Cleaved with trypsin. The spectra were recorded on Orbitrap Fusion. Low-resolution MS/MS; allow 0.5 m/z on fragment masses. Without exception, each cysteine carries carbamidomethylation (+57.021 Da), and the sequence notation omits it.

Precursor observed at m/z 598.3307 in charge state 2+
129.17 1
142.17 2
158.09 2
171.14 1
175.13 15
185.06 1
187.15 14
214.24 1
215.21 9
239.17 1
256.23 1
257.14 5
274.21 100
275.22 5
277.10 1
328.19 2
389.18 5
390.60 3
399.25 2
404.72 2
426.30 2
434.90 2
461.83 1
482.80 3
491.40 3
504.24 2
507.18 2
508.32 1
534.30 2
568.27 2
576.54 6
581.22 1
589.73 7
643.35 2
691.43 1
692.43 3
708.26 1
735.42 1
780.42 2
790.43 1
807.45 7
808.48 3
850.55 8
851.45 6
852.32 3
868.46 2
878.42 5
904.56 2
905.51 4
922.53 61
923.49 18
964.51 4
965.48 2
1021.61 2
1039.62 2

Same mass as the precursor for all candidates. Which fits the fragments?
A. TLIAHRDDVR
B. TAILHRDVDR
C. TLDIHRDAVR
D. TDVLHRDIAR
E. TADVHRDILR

Option A, TLIAHRDDVR. Per candidate, the matched b and y ions number 16 for A, 8 for B, 9 for C, 2 for D and 2 for E.

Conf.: almost certain, 99%
Identified fragments:
y2	274.21
b8	922.53
b8+i	923.49
y1	175.13
a2	187.15
b2	215.21
y7-H2O	850.55
b7	807.45
y2-NH3	257.14
y3	389.18
y8-NH3	964.51
b8-NH3	905.51
b7+i	808.48
b6	692.43
y8²⁺	491.40
y6-NH3	780.42
b3	328.19
y8-NH3+i	965.48
y7²⁺	434.90
b4	399.25
b9	1021.61
y4	504.24